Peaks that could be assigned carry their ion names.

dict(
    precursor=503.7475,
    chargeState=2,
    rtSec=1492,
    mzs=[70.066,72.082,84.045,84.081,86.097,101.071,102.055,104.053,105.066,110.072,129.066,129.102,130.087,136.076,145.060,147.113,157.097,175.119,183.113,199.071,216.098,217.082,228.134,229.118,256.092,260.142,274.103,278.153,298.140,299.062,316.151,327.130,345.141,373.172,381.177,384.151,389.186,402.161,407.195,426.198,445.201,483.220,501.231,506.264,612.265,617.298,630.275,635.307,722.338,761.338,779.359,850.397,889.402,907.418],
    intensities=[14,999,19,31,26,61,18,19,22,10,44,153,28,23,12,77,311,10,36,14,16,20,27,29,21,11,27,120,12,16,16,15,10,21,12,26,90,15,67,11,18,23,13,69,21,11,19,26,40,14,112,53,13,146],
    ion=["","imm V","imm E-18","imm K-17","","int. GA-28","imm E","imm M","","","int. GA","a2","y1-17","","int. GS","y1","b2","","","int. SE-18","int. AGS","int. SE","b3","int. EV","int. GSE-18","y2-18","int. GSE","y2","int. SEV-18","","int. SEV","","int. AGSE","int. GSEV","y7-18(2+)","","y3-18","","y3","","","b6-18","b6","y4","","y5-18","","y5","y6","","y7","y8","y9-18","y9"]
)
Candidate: VGAGSEVEMK - almost certain
Monoisotopic mass: 1005.4801 Da
Explained intensity: 90%
Residues the ladder does not order: none

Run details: Peptides were produced with trypsin as the protease. Instrument and fragmentation method: Q Exactive, HCD.